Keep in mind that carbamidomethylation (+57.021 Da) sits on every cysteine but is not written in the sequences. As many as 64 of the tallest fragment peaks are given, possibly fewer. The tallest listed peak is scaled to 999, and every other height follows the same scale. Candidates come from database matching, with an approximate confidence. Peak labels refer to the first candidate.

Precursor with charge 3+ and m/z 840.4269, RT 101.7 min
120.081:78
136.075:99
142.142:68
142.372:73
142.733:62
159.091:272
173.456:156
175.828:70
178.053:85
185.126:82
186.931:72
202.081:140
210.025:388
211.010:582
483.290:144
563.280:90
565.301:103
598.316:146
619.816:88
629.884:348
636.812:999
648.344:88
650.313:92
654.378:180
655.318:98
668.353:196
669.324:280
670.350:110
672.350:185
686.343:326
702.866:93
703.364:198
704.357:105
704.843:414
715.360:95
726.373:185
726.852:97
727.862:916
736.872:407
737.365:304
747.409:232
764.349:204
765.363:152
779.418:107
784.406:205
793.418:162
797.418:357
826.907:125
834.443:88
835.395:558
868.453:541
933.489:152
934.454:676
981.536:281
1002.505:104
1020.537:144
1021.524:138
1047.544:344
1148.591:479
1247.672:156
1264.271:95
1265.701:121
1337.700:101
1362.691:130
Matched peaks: {"563.280": "y5+", "650.313": "y6+", "764.349": "y7+", "835.395": "y8+", "934.454": "y9+", "1047.544": "y10+", "1148.591": "y11+", "1247.672": "y12+", "1362.691": "y13+", "648.344": "b5+", "747.409": "b6+", "933.489": "b7+", "1020.537": "b8+", "636.812": "b10++", "686.343": "b11++", "736.872": "b12++", "793.418": "b13++", "120.081": "b2-NH3++", "1002.505": "b8-H2O+", "727.862": "b12-H2O++", "784.406": "b13-H2O++", "834.443": "b14-NH3++", "202.081": "int NS", "136.075": "Y immonium", "159.091": "W immonium"}
Match: VRYTQVWSHDVTIVANSTEASR
Match confidence: 0.99
Mods: none
Chemical formula: C109H171N33O36
Explained intensity: 50%
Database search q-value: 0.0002
Neutral mass: 2518.259 Da
Order not shown by the fragments: V1-Q5, T18-R22

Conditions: The protein sample was treated with trypsin for digestion. Instrument = Orbitrap Fusion; fragmentation = HCD.